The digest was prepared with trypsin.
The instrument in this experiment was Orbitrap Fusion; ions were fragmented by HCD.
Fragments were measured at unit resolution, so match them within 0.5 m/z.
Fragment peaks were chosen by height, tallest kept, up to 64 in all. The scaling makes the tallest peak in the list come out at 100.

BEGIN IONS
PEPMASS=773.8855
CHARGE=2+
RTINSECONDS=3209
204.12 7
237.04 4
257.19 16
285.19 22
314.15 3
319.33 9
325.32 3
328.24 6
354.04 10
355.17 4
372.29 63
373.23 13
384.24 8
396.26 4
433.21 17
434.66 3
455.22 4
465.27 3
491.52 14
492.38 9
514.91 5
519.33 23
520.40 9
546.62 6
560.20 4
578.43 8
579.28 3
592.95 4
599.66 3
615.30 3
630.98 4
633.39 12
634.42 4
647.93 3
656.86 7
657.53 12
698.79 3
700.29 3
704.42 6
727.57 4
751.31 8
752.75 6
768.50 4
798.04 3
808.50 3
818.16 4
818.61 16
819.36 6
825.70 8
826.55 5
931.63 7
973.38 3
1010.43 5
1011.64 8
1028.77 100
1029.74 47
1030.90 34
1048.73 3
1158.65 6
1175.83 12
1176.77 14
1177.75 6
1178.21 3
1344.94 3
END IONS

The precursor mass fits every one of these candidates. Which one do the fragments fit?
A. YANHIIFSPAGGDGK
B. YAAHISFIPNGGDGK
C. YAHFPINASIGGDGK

Option: C; peptide: YAHFPINASIGGDGK.

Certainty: firm
Fragment ions:
mz,ion
1028.77,y11
372.29,b3
1029.74,y11 isotope
519.33,b4
433.21,y5
818.61,y9
491.52,a4
373.23,b3 isotope
1175.83,y12
633.39,y7
354.04,b3-H2O
319.33,y3
520.40,b4 isotope
825.70,b7-H2O
1011.64,y11-NH3
204.12,y2
931.63,y10
704.42,y8
546.62,y6
1158.65,y12-NH3
514.91,y11²⁺
634.42,y7 isotope